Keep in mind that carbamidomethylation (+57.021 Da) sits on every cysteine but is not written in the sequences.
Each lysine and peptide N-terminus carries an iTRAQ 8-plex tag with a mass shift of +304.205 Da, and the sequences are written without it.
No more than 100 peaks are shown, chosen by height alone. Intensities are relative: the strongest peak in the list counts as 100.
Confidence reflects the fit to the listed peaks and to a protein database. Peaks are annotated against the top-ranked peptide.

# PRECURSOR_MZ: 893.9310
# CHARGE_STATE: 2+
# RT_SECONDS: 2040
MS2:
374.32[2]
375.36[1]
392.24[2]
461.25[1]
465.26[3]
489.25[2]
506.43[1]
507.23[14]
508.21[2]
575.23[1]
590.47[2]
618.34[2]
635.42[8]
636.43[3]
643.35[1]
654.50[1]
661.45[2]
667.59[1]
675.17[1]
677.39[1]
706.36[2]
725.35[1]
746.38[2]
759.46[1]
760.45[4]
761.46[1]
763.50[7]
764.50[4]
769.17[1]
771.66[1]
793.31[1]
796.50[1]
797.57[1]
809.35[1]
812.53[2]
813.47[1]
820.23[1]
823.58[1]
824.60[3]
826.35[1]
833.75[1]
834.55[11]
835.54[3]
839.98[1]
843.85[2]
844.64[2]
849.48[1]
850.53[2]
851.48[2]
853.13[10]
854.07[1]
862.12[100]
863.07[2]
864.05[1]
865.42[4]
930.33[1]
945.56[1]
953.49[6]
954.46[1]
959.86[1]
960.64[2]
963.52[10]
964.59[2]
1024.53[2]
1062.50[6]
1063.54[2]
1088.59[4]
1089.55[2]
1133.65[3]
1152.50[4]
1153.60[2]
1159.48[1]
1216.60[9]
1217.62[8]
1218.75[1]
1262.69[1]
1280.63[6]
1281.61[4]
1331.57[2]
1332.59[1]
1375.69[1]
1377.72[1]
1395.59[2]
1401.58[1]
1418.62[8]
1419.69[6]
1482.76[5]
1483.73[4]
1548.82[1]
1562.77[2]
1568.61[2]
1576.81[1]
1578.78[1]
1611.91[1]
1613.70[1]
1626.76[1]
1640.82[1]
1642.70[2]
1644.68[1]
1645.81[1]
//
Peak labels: b2 = 507.23, b2 isotope = 508.21, y5 = 635.42, y7 = 763.50, y7 isotope = 764.50, b5 = 824.60, y8 = 834.55, y8 isotope = 835.54, b6 = 953.49, b6 isotope = 954.46, y9 = 963.52, y9 isotope = 964.59, b7 = 1024.53, y10 = 1062.50, y11 = 1133.65, b9 = 1152.50, b9 isotope = 1153.60, y12 = 1280.63, y12 isotope = 1281.61
Likeliest peptide: SDM[Oxidation]AVEAGAPYAER, 99%
Mods: oxidation on M3 | Chemical formula: C68[13C]7H119N20[15N]O27S | Calculated monoisotopic mass: 1785.8510 Da | Error: -2.0 ppm | Backbone bonds with an ion: 7 of 13 | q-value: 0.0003 | Protein: Immunoglobulin superfamily member 8 (Igsf8, A0A8I6ANQ3) | Measured neutral mass: 1785.847 Da

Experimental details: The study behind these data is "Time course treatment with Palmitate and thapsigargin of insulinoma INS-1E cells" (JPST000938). Source organism: Rattus rattus. Experimental condition: material: INS-1E insulinoma cells; strain: INS-1E. The digesting enzyme was trypsin. MS instrument: LTQ Orbitrap Velos | fragmentation: CID. Fragments were measured at unit resolution, so match them within 0.5 m/z.